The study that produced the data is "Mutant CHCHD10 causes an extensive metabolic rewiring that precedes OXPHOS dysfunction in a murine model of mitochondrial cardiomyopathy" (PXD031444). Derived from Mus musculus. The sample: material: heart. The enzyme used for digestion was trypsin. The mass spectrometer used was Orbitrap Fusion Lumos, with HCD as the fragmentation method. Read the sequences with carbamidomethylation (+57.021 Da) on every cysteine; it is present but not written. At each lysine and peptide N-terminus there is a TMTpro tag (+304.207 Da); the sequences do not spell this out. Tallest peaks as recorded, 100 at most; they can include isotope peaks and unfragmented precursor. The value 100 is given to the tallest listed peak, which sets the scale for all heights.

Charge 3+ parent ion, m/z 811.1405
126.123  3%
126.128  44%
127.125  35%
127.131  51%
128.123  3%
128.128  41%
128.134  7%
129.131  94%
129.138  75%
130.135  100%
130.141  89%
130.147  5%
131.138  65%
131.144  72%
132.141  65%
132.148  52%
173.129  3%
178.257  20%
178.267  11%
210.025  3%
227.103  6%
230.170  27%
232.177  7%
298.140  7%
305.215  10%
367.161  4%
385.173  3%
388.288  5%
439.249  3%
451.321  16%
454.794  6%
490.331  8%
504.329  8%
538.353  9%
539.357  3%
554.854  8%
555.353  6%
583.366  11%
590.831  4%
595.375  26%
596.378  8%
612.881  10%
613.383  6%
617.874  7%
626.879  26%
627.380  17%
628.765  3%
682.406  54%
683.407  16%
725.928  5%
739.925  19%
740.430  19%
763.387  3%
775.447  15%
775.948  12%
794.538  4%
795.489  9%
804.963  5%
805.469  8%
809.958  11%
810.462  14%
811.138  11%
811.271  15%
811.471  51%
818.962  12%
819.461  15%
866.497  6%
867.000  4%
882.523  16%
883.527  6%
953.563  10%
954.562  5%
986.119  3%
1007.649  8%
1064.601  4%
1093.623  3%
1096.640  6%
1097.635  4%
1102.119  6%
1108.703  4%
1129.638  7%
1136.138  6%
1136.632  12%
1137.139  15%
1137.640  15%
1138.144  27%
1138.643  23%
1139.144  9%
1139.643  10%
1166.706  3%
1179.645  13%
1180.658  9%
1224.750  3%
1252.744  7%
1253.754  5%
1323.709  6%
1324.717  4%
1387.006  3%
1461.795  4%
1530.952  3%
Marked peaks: y1 +K (451.321) | y2 +S (538.353) | y3 +G (595.375) | y4 +S (682.406) | y5 +I (795.489) | y6 +S (882.523) | y7 +A (953.563) | y9 +PE (1179.645) | y11 +GS (1323.709) | b2 +GK (794.538) | b4++ +GG (454.794) | b5 +V (1007.649) | b5++ (504.329) | b6 +T (1108.703) | b6++ (554.854) | b7++ +G (583.366) | b8 +S (1252.744) | b8++ (626.879) | b10++ +PE (739.925) | b11++ +A (775.447) | b12++ +S (818.962) | y8-H2O (1064.601) | b8-H2O++ (617.874) | b13-H2O++ (866.497) | a8 (1224.750) | parent-NH3+++ (805.469) | parent+++ (811.138) | internal PE (227.103) | internal PEA (298.140) | internal SPEA (385.173) | internal KG (490.331) | tag ion (305.215) | reporter (126.123) | reporter (126.128) | reporter (127.125) | reporter (127.131) | reporter (128.123) | reporter (128.128) | reporter (128.134) | reporter (129.131) | reporter (129.138) | reporter (130.135) | reporter (130.141) | reporter (130.147) | reporter (131.138) | reporter (131.144) | reporter (132.141) | reporter (132.148) | y2 13C (539.357) | b6++ 13C (555.353) | y3 13C (596.378) | b8++ 13C (627.380) | y4 13C (683.407) | b10++ 13C (740.430) | b11++ 13C (775.948) | b12++ 13C (819.461) | b13-H2O++ 13C (867.000) | y6 13C (883.527) | y7 13C (954.562) | y9 13C (1180.658) | b8 13C (1253.754) | y11 13C (1324.717)
Proposed peptides:
1. GKGGVTGSPEASISGSK, 0.99
Theoretical neutral mass: 2430.3900 Da
Precursor mass error: +4.0 ppm
Bond coverage: 13 of 16
From protein: AHNAK nucleoprotein (Ahnak, E9Q616)
Precursor neutral mass: 2430.400 Da